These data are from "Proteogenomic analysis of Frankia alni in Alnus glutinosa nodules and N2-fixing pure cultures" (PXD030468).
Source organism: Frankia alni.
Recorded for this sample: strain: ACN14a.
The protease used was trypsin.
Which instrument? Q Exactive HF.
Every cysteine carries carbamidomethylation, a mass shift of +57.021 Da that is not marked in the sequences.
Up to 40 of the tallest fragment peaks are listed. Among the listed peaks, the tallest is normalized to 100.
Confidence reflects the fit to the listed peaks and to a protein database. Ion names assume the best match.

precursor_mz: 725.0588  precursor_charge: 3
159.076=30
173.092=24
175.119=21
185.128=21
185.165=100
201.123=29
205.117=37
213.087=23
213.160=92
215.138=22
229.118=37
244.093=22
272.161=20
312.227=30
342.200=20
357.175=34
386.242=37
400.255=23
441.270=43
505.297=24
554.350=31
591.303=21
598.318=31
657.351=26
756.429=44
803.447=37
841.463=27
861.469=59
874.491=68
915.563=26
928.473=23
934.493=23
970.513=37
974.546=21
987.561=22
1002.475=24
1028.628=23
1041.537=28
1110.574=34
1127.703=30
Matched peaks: y2 +VS = 205.117, y5 +KTA = 505.297, y9 = 861.469, y10 +L = 974.546, b2 +LV = 213.160, b3 +V = 312.227, b4 +E = 441.270, b5 +L = 554.350, b8 +TAD = 841.463, b9 +E = 970.513, b10 +A = 1041.537, b11-H2O = 1110.574, a2 = 185.165, int AS = 159.076, int TA = 173.092, int AL = 185.128, int VE-CO = 201.123, int LT = 215.138, int VE = 229.118, int GDA = 244.093, int SAL = 272.161, int VEL = 342.200, int ALGD = 357.175, int KTAV = 400.255
Call: LVVELTADEASALGDALKTAVS (0.99)
Modifications: none; Elemental formula: C94H161N23O35; Calculated monoisotopic mass: 2172.1525 Da; Error: +0.9 ppm; Matched intensity: 64%; Bonds covered: 11 of 21; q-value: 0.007; Source protein: DUF3117 domain-containing protein (FRAAL6096, Q0RCV4); Residues: 20-41; Taxon: Frankia alni; Order not shown by the fragments: L1-V2, T6-D8, S11-A12, G14-L17, K18-A20, V21-S22